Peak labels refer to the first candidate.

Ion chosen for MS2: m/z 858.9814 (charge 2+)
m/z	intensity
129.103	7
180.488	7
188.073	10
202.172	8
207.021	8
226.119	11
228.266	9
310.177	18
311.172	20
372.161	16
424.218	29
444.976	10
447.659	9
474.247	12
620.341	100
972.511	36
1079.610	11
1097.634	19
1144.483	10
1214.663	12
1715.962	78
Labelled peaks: {"310.177": "y2 +YK", "424.218": "y3 +N", "620.341": "y5 +PV", "1097.634": "b10", "129.103": "y1-18", "226.119": "b2-18", "1079.610": "b10-18", "311.172": "PVN internal"}
Proposed sequence: KDLLNLEGTIPVNYK (60%) / other (40%)
Precursor neutral mass: 1715.948 Da

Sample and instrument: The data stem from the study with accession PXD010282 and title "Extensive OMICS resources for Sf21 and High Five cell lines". The study's record names Spodoptera frugiperda and Trichoplusia ni. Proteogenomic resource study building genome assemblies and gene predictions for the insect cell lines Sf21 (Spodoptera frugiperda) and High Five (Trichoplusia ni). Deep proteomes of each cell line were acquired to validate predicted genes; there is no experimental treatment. Recorded for this sample: strain: High Five; material: cells; extract: tryptic peptides, high pH reversed-phase prefractionated; method: MaxQuant Andromeda peak list, HCD FTMS. The sample was digested using trypsin. The peak lists were processed by MaxQuant, which moves fragments of known charge to their 1+ m/z.